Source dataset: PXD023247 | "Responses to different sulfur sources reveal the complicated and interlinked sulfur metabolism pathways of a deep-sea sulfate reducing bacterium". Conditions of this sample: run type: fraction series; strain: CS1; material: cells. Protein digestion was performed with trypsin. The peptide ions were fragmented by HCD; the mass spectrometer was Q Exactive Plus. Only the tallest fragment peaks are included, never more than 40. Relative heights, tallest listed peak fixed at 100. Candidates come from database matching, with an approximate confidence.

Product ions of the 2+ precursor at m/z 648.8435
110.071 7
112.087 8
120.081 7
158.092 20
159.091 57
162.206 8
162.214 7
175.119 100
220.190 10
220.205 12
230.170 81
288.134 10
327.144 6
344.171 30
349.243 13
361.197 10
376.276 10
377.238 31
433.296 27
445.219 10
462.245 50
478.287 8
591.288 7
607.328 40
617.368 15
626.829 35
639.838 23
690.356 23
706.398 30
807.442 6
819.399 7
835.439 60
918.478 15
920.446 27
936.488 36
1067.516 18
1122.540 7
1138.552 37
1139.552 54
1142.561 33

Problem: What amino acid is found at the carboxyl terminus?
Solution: Arginine (R).

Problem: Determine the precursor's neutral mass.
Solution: The neutral mass is 1295.672 Da, from (m/z − 1.00728) × 2.

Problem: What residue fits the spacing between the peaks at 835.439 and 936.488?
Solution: Subtraction gives 101.049, which matches the residue mass of threonine (T) (101.048).

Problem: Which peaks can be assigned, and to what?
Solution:
175.119  y1
361.197  y2
462.245  y3
591.288  y4
690.356  y5
819.399  y6
920.446  y7
377.238  b1
478.287  b2
607.328  b3
706.398  b4
835.439  b5
936.488  b6
158.092  y1-NH3
344.171  y2-NH3
445.219  y3-NH3
918.478  b6-H2O
349.243  a1
807.442  a5
639.838  precursor-H2O^2
288.134  int. TW
112.087  imm. R-NH3
120.081  imm. F
159.091  imm. W
230.170  whole tag

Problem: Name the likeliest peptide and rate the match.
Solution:
1) [+229.1629]-FTEVETWR (0.99)

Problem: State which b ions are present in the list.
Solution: b1, b2, b3, b4, b5 and b6.

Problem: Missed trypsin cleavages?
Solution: No missed sites.

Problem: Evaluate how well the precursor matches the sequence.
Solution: Expected m/z 648.8429; deviation +0.9 ppm.

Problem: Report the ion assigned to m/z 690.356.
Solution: The peak at m/z 690.356 is assigned to y5, which represents the last 5 residues (VETWR), charge 1+.